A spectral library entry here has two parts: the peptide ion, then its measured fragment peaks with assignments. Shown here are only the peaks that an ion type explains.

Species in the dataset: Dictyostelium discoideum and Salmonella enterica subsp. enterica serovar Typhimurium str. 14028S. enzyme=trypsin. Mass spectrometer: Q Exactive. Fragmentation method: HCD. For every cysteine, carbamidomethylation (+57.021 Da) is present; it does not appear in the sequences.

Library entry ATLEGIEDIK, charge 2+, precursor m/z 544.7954
m/z 102.055 intensité 12.8 <imm(E)>
m/z 129.102 intensité 96.6 <y1-H2O>
m/z 130.086 intensité 51.0 <y1-NH3>
m/z 145.097 intensité 74.8 <a2>
m/z 147.112 intensité 67.6 <y1>
m/z 155.081 intensité 14.6 <b2-H2O>
m/z 173.092 intensité 63.5 <b2>
m/z 260.196 intensité 64.3 <y2>
m/z 268.164 intensité 57.1 <b3-H2O>
m/z 358.161 intensité 10.6 <internal-IED>
m/z 375.221 intensité 17.4 <y3>
m/z 415.180 intensité 46.5 <internal-GIED>
m/z 500.275 intensité 11.1 <y9-H2O++>
m/z 504.264 intensité 18.9 <y4>
m/z 674.372 intensité 98.1 <y6>
m/z 803.412 intensité 100.0 <y7>
m/z 916.489 intensité 55.1 <y8>
Confidence in the match: confident

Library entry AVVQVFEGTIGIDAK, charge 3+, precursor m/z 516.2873
m/z 101.071 intensité 4.0 <imm(Q)>
m/z 102.055 intensité 12.2 <imm(E)>
m/z 120.081 intensité 80.8 <imm(F)>
m/z 129.102 intensité 26.8 <y1-H2O>
m/z 130.086 intensité 10.5 <y1-NH3>
m/z 143.117 intensité 85.0 <a2>
m/z 147.112 intensité 21.9 <y1>
m/z 171.112 intensité 61.7 <b2>
m/z 187.143 intensité 10.7 <internal-TI-CO>
m/z 197.128 intensité 3.1 <internal-TI-H2O>
m/z 200.138 intensité 20.6 <y2-H2O>
m/z 201.122 intensité 3.5 <y2-NH3>
m/z 215.139 intensité 3.7 <internal-TI>
m/z 218.149 intensité 43.7 <y2>
m/z 219.149 intensité 13.2 <internal-VF-CO>
m/z 228.133 intensité 62.7 <internal-VQ>
m/z 247.144 intensité 6.1 <internal-VF>
m/z 249.123 intensité 8.2 <internal-FE-CO>
m/z 270.180 intensité 16.8 <b3>
m/z 277.117 intensité 14.0 <internal-FE>
m/z 286.138 intensité 20.2 <internal-GID>
m/z 308.687 intensité 3.6 <y6++>
m/z 327.201 intensité 18.4 <internal-VVQ>
m/z 329.178 intensité 4.3 <internal-GTIG>
m/z 333.175 intensité 26.2 <y3>
m/z 357.175 intensité 3.4 <internal-GIDA>
m/z 398.237 intensité 20.1 <b4>
m/z 399.225 intensité 3.9 <internal-IGID>
m/z 446.261 intensité 11.9 <y4>
m/z 497.306 intensité 13.4 <b5>
m/z 503.280 intensité 100.0 <y5>
m/z 616.365 intensité 26.0 <y6>
m/z 756.423 intensité 17.3 <y8-H2O>
m/z 774.436 intensité 19.4 <y8>
m/z 885.462 intensité 14.6 <y9-H2O>
m/z 903.466 intensité 3.5 <y9>
m/z 1032.533 intensité 14.4 <y10-H2O>
m/z 1131.584 intensité 3.6 <y11-H2O>
m/z 1149.594 intensité 3.1 <y11>
Confidence in the match: confident

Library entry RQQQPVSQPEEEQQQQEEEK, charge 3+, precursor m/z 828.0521
m/z 101.071 intensité 9.5 <imm(Q)>
m/z 147.113 intensité 16.2 <y1>
m/z 199.107 intensité 48.6 <internal-PE-CO>
m/z 216.098 intensité 8.7 <internal-SQ>
m/z 227.102 intensité 8.8 <internal-PE>
m/z 271.145 intensité 30.6 <b4++>
m/z 276.155 intensité 9.3 <y2>
m/z 319.671 intensité 16.0 <b5++>
m/z 356.143 intensité 7.7 <internal-PEE>
m/z 369.211 intensité 8.4 <b6++>
m/z 387.188 intensité 24.8 <y3-H2O>
m/z 412.719 intensité 13.1 <b7++>
m/z 485.188 intensité 9.7 <internal-PEEE>
m/z 513.288 intensité 14.5 <a4>
m/z 534.235 intensité 13.3 <y4>
m/z 541.284 intensité 100.0 <b4>
m/z 709.406 intensité 7.7 <a6>
m/z 737.403 intensité 55.1 <b6>
m/z 757.321 intensité 16.0 <y12-NH3++>
m/z 765.826 intensité 56.0 <y12++>
m/z 790.343 intensité 11.6 <y6>
m/z 824.428 intensité 13.4 <b7>
m/z 918.412 intensité 13.1 <y7>
m/z 952.495 intensité 97.7 <b8>
m/z 1304.536 intensité 10.7 <y10>
Confidence in the match: confident

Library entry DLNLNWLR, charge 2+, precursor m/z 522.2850
m/z 159.092 intensité 3.4 <imm(W)>
m/z 175.118 intensité 26.4 <y1>
m/z 200.138 intensité 12.5 <internal-LN-CO>
m/z 201.123 intensité 100.0 <a2>
m/z 228.132 intensité 5.0 <internal-LN>
m/z 229.118 intensité 17.2 <b2>
m/z 288.201 intensité 5.2 <y2>
m/z 342.178 intensité 2.7 <internal-NLN>
m/z 343.159 intensité 10.7 <b3>
m/z 474.280 intensité 13.2 <y3>
m/z 588.322 intensité 31.6 <y4>
m/z 701.411 intensité 23.1 <y5>
m/z 798.413 intensité 19.3 <y6-NH3>
m/z 815.448 intensité 61.3 <y6>
Confidence in the match: confident

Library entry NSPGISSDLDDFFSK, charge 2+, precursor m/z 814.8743
m/z 120.081 intensité 29.9 <imm(F)>
m/z 127.086 intensité 10.5 <internal-PG-CO>
m/z 129.102 intensité 23.8 <y1-H2O>
m/z 130.086 intensité 8.9 <y1-NH3>
m/z 147.112 intensité 19.9 <y1>
m/z 155.081 intensité 89.4 <internal-PG>
m/z 174.087 intensité 37.4 <a2>
m/z 185.091 intensité 3.4 <internal-SP>
m/z 201.122 intensité 9.0 <internal-IS>
m/z 202.082 intensité 27.9 <b2>
m/z 216.133 intensité 7.7 <y2-H2O>
m/z 234.144 intensité 35.9 <y2>
m/z 242.113 intensité 9.9 <internal-SPG>
m/z 268.165 intensité 42.9 <internal-PGI>
m/z 299.132 intensité 6.6 <b3>
m/z 339.128 intensité 17.5 <b4-NH3>
m/z 355.196 intensité 16.1 <internal-SPGI>
m/z 356.154 intensité 14.1 <b4>
m/z 381.211 intensité 24.3 <y3>
m/z 442.229 intensité 3.6 <internal-PGISS>
m/z 452.214 intensité 8.2 <b5-NH3>
m/z 528.279 intensité 26.6 <y4>
m/z 557.257 intensité 10.4 <internal-PGISSD>
m/z 643.306 intensité 20.0 <b7>
m/z 705.333 intensité 11.8 <y13-H2O++>
m/z 714.335 intensité 100.0 <y13++>
m/z 758.328 intensité 20.7 <b8>
m/z 871.416 intensité 22.4 <b9>
m/z 986.441 intensité 19.0 <b10>
m/z 1073.468 intensité 34.9 <y9>
m/z 1160.505 intensité 95.4 <y10>
m/z 1273.599 intensité 12.8 <y11>
m/z 1330.613 intensité 27.0 <y12>
m/z 1427.663 intensité 16.3 <y13>
Confidence in the match: confident

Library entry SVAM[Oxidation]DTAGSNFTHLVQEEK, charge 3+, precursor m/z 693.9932
m/z 120.081 intensité 7.0 <imm(F)>
m/z 129.102 intensité 16.3 <y1-H2O>
m/z 130.086 intensité 5.9 <y1-NH3>
m/z 147.112 intensité 14.4 <y1>
m/z 159.112 intensité 100.0 <a2>
m/z 187.107 intensité 42.5 <b2>
m/z 219.079 intensité 13.5 <internal-AM[Oxidation]>
m/z 240.134 intensité 6.4 <b3-H2O>
m/z 258.144 intensité 29.7 <b3>
m/z 263.070 intensité 12.0 <internal-M[Oxidation]D>
m/z 276.154 intensité 14.1 <y2>
m/z 334.106 intensité 16.1 <internal-AM[Oxidation]D>
m/z 387.187 intensité 6.2 <y3-H2O>
m/z 435.154 intensité 6.0 <internal-AM[Oxidation]DT>
m/z 515.247 intensité 3.3 <y4-H2O>
m/z 533.256 intensité 13.2 <y4>
m/z 632.323 intensité 14.4 <y5>
m/z 666.330 intensité 6.4 <y11++>
m/z 730.359 intensité 29.0 <y13++>
m/z 745.408 intensité 10.8 <y6>
m/z 771.878 intensité 3.3 <y14-H2O++>
m/z 772.382 intensité 5.8 <y14-H2O++ iso1>
m/z 780.885 intensité 19.8 <y14++>
m/z 829.393 intensité 7.6 <b16-H2O++>
m/z 829.888 intensité 14.5 <b16-H2O++ iso1>
m/z 838.397 intensité 33.9 <b16++>
m/z 882.469 intensité 10.4 <y7>
m/z 911.912 intensité 6.2 <y16++>
m/z 915.429 intensité 11.5 <y17-CH4SO++>
m/z 947.431 intensité 16.6 <y17++>
m/z 983.509 intensité 12.5 <y8>
m/z 1130.574 intensité 6.8 <y9>
Confidence in the match: confident